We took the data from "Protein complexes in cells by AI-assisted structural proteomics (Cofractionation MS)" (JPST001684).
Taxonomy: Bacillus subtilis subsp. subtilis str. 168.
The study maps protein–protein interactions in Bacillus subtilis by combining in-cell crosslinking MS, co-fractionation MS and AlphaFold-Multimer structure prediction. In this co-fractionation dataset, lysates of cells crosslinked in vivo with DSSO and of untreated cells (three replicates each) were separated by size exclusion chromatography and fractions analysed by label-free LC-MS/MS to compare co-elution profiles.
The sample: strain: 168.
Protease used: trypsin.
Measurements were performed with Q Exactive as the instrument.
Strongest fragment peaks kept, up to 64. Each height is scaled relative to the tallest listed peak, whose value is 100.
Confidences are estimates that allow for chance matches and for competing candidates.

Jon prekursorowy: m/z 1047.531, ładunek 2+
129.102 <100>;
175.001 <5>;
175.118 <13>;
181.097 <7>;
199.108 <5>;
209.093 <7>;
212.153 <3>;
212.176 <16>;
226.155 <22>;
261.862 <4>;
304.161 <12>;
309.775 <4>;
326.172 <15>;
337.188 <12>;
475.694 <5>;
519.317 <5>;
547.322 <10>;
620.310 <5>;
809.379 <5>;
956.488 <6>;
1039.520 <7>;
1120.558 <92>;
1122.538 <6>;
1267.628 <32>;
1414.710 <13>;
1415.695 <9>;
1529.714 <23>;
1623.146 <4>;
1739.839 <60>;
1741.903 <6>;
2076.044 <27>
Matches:
* EPKPLDFFPLTVNYEER (confidence 99%)
Molecular formula: C98H144N22O29 | Share of listed intensity explained: 61% | Stretches of unproven order: E1-K3, P4-L5, P9-T11, V12-E15
Ion assignments: y1 175.118; y2 304.161; y6 809.379; y9 1120.558; y10 1267.628; y11 1414.710; y12 1529.714; y14 1739.839; b2-H2O 209.093; b3-H2O 337.188; b5-H2O 547.322; b8-H2O 956.488; a2 199.108; internal-PK 226.155; internal-PLD 326.172; internal-PLDFF 620.310